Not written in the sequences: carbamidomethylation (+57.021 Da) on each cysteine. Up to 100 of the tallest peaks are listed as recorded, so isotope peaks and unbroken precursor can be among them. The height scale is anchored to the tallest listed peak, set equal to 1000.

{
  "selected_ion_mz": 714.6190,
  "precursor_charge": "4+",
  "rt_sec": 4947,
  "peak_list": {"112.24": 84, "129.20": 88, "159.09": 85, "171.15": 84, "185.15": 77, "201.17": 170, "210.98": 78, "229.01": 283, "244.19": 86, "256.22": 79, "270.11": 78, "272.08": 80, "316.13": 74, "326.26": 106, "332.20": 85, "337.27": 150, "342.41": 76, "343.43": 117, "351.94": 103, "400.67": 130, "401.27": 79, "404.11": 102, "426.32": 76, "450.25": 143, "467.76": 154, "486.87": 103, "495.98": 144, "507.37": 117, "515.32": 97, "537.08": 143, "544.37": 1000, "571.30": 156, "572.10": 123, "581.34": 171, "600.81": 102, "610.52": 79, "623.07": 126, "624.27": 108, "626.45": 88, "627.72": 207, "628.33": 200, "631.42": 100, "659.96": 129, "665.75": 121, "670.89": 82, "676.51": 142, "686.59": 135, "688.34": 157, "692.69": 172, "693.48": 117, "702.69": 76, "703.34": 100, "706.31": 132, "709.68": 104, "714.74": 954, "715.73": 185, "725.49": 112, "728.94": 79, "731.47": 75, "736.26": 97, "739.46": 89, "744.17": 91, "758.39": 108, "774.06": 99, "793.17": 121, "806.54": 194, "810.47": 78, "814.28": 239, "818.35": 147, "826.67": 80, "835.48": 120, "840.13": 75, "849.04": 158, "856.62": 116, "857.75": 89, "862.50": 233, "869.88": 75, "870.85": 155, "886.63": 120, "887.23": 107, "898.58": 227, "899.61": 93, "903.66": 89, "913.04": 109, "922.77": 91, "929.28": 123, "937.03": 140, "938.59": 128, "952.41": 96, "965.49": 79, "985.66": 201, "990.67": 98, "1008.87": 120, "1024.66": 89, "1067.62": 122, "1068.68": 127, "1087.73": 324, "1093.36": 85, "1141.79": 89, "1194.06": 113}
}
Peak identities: y3 +LLR at 401.27; y6 +TLA at 686.59; y8 +PD at 898.58; y9 +S at 985.66; y11 +GV at 1141.79; y18 2+ at 965.49; b5 2+ at 351.94; b12 2+ at 728.94; b15 2+ +EEG at 886.63; y2-H2O at 270.11; y10-NH3 at 1067.62; b9 2+ or y11 2+ at 571.30; immonium W at 159.09; y8 iso1 at 899.61
Likeliest peptide: IHHQWQPDVLMAEEGVSPDTLALLR
Probability correct: 0.99
Alternative assignments: nothing close
Error: +1.2 ppm
Share of listed intensity explained: 12%
Bonds covered: 9 of 24
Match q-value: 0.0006
Measured neutral mass: 2854.447 Da
Order taken from the database: I1-W5, Q6-P7, D8-A12, P18-D19, T20-A22, L23-R25

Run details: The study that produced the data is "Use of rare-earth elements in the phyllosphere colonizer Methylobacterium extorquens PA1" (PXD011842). The sample originates from Methylorubrum extorquens PA1. Conditions of this sample: strain: PA1; material: bacterial cells. The protein sample was treated with trypsin for digestion. Data were collected with HCD fragmentation on Orbitrap Fusion. The fragment scans are low resolution (about ±0.5 m/z).